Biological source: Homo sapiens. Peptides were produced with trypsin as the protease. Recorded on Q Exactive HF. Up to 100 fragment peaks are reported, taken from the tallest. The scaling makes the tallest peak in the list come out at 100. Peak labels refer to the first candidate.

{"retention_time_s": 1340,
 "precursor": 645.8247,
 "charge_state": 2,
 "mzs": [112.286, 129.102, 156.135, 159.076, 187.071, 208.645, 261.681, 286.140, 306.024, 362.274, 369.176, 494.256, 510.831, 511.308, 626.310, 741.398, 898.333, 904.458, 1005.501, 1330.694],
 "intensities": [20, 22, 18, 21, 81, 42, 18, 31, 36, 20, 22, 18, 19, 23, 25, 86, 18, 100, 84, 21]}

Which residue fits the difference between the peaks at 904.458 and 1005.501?
A gap of 101.043 fits threonine (T), residue mass 101.048.

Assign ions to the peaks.
y_4 at 511.308, y_6 +TE at 741.398, y_7 +Y at 904.458, y_8 +T at 1005.501, b_2 +DA at 187.071, b_3 +V at 286.140, y_8-H2O(2+) at 494.256, b_4-H2O at 369.176, a_2 at 159.076

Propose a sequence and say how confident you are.
DAVTYTEHAKR (near certain)

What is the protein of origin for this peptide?
Histone H4 (H4C1, P62805), residues 69 to 79.